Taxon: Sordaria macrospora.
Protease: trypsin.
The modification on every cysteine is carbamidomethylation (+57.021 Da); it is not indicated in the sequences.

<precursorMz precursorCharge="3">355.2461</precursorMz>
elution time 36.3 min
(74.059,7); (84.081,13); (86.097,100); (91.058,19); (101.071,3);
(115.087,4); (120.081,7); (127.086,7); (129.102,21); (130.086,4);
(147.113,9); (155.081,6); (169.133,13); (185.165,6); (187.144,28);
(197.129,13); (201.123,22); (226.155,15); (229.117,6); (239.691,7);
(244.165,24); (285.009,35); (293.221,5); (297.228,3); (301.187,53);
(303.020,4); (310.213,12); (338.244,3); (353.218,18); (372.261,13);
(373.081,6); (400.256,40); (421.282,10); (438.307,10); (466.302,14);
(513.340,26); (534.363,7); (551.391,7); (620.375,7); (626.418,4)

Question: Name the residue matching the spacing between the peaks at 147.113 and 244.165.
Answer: Observed difference: 97.052. Matching residue: proline (P). Residue mass: 97.053.

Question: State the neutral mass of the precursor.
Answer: Take the m/z, subtract 1.00728, multiply what remains by 3, and you get 1062.716 Da.

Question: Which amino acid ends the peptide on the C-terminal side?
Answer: The residue is lysine (K).

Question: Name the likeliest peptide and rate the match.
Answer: LKPVILVGPK - confident

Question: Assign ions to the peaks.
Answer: 74.059 y1^2; 84.081 immonium K-NH3; 86.097 immonium L/I; 127.086 internal GP-CO; 129.102 y1-H2O; 130.086 y1-NH3; 147.113 y1; 155.081 internal GP; 169.133 internal PV-CO; 197.129 internal PV; 226.155 y2-H2O; 244.165 y2; 301.187 y3; 310.213 internal PVI; 400.256 y4; 421.282 b4-NH3; 438.307 b4; 513.340 y5; 534.363 b5-NH3; 551.391 b5; 626.418 y6

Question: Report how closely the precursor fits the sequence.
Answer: The calculated m/z is 355.2461, so the error is 0.0 ppm.

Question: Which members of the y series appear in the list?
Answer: y1, y2, y3, y4, y5 and y6.

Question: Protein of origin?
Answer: Pyruvate decarboxylase (SMACR_03633, A0A8S9A2M8), residues 60 to 69.

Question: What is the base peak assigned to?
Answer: The peak at m/z 86.097 is immonium L/I: the immonium ion of leucine or isoleucine.